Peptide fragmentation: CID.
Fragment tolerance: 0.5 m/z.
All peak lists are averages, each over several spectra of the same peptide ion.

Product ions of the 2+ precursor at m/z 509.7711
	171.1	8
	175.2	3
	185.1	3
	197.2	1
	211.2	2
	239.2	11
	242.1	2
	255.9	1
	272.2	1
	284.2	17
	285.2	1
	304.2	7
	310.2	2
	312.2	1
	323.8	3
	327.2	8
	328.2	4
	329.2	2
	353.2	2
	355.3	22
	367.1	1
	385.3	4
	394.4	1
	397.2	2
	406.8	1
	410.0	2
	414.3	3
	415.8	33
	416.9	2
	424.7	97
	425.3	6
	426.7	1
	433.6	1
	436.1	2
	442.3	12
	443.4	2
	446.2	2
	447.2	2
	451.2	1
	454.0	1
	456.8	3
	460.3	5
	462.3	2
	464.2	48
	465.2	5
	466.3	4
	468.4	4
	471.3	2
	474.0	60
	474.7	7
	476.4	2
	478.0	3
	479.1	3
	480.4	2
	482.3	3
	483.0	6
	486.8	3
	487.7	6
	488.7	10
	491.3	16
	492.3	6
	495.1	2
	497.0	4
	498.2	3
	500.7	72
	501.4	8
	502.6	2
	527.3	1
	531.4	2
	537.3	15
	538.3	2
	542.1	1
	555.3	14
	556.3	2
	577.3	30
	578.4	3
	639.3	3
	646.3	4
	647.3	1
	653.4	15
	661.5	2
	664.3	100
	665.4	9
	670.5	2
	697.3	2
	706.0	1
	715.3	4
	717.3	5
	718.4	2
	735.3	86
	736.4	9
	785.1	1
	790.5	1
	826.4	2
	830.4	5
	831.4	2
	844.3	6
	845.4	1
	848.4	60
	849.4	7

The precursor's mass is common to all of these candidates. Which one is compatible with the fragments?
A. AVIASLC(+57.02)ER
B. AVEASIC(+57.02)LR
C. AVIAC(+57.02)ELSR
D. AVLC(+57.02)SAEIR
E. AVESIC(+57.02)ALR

AVIASLC(+57.02)ER, labeled A.

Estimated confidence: 0.99
Ion assignments: 171.1 b2; 175.2 y1; 284.2 b3; 304.2 y2; 327.2 a4; 355.3 b4; 414.3 a5; 424.7 y7²⁺; 442.3 b5; 443.4 b5+i; 446.2 y3-H2O; 464.2 y3; 465.2 y3+i; 500.7 precursor-H2O²⁺; 537.3 b6-H2O; 538.3 b6-H2O+i; 555.3 b6; 556.3 b6+i; 577.3 y4; 578.4 y4+i; 646.3 y5-H2O; 664.3 y5; 665.4 y5+i; 697.3 b7-H2O; 715.3 b7; 717.3 y6-H2O; 718.4 y6-H2O+i; 735.3 y6; 736.4 y6+i; 830.4 y7-H2O; 848.4 y7; 849.4 y7+i